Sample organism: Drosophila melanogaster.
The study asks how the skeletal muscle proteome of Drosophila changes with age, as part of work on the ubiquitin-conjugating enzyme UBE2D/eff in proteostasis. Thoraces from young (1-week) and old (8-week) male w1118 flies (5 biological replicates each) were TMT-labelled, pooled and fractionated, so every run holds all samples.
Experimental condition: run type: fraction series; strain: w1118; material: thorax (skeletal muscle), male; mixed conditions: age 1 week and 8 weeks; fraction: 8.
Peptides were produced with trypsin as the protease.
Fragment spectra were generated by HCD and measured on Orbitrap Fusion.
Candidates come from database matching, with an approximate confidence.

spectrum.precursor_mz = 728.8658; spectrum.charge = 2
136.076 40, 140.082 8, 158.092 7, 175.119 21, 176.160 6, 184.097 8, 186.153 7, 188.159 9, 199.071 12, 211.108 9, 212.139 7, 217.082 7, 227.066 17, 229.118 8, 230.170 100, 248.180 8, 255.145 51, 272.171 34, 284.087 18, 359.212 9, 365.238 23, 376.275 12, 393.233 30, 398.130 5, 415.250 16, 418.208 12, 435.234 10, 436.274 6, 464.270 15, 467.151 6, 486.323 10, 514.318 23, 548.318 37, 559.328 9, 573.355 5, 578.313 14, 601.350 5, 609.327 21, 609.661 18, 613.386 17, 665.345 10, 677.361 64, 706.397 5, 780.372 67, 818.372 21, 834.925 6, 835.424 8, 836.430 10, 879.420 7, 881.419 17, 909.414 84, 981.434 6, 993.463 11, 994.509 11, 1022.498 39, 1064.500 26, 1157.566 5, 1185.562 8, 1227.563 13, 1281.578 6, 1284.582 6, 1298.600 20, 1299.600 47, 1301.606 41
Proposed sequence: [TMT6plex]-YANSDELYPR [99%]
Molecular formula: C62[13C]4H98N15[15N]O21
Monoisotopic mass: 1455.7197 Da
Share of listed intensity explained: 62%
Backbone bonds with an ion: 9 of 9
Protein: Glutathione S transferase E2 (GstE2, Q7JYZ9)
Location: 80-89
Residues whose order the peaks leave open: none
Marked peaks:
ion	m/z
y_1	175.119
y_2	272.171
y_3	435.234
y_4	548.318
y_5	677.361
y_7	879.420
y_8	993.463
y_9	1064.500
b_1	393.233
b_2	464.270
b_3	578.313
b_4	665.345
b_5	780.372
b_6	909.414
b_7	1022.498
b_8	1185.562
y_1-NH3	158.092
y_2-NH3	255.145
y_3-NH3	418.208
a_1	365.238
a_2	436.274
a_6	881.419
a_7	994.509
a_8	1157.566
imm(Y)	136.076
whole tag	230.170